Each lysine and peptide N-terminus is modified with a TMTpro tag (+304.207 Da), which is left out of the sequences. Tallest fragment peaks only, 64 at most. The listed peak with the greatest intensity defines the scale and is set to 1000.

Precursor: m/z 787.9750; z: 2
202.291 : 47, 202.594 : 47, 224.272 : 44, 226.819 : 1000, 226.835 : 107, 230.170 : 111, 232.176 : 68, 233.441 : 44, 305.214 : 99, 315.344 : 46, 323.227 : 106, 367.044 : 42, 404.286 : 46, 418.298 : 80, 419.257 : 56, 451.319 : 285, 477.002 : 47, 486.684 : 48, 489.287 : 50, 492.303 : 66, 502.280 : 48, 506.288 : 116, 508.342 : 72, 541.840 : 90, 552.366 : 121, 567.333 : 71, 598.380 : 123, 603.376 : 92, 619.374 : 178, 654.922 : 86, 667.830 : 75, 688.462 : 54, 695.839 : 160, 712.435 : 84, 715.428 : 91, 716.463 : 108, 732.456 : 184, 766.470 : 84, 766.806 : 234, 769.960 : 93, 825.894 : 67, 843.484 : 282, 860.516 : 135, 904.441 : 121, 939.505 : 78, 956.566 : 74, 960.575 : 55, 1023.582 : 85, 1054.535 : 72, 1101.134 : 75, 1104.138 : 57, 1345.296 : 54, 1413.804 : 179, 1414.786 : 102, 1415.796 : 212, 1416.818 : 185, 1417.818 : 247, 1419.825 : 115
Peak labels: 305.214 is intact tag; 419.257 is b2; 451.319 is y1; 506.288 is b3; 552.366 is y2; 619.374 is b4; 715.428 is y3; 732.456 is b5; 843.484 is y5; 860.516 is b7; 956.566 is y6; 1023.582 is b8
Likeliest peptide: GGSLLGAYTK
Conf.: very strong, 99%
Mods: only the fixed ones
Chemical formula: C59[13C]14H121N13[15N]4O20
Share of listed intensity explained: 25%
Bonds covered: 7 of 9
Protein match: Uncharacterized protein (Bd2530, Q6MK80)
Location: 86-95

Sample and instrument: The analysed material came from Bdellovibrio bacteriovorus HD100. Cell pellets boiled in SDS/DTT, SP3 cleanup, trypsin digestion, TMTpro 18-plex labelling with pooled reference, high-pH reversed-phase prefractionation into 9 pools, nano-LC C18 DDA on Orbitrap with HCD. Experimental condition: strain: HD100 and K-12 MG1655; material: cell pellet; genotype: wild type; medium: Ca/HEPES buffer. The protein sample was treated with trypsin for digestion. The instrument used was Orbitrap Fusion Lumos.